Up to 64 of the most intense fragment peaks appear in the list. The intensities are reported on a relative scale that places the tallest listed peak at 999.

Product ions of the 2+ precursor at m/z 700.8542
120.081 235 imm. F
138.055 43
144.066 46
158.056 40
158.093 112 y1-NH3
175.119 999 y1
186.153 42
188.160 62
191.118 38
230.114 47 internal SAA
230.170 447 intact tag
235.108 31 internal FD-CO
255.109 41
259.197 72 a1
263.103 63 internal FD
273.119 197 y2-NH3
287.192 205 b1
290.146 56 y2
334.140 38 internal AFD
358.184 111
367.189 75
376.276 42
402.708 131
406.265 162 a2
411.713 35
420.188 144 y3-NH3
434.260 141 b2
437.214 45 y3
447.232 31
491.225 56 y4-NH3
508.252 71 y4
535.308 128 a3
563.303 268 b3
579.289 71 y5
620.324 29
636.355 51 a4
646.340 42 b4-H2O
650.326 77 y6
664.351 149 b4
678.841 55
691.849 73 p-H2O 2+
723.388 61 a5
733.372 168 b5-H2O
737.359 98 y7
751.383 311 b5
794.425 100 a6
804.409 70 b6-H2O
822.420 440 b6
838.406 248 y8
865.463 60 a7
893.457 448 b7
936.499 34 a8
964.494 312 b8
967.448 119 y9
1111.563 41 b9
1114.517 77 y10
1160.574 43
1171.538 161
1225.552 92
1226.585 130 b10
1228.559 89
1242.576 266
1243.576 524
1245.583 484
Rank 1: [TMT6plex]-GFETSAAAFDR (secure, 99%)
Modifications: a TMT 6/10/11-plex tag on the N-terminus
Calculated monoisotopic mass: 1399.6935 Da
Mass error: +0.3 ppm
Matched intensity: 73%
Cleavages seen: 10 of 10
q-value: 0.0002
From protein: phosphoinositide 5-phosphatase (Synj, Q5U0V7)
Protein's organism: Drosophila melanogaster
Measured neutral mass: 1399.694 Da

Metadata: The material is from Drosophila melanogaster. Recorded for this sample: run type: fraction series; strain: w1118; material: thorax (skeletal muscle), male; mixed conditions: age 1 week and 8 weeks; fraction: 13. Digestion was done with trypsin. Which instrument and fragmentation? Orbitrap Fusion and HCD.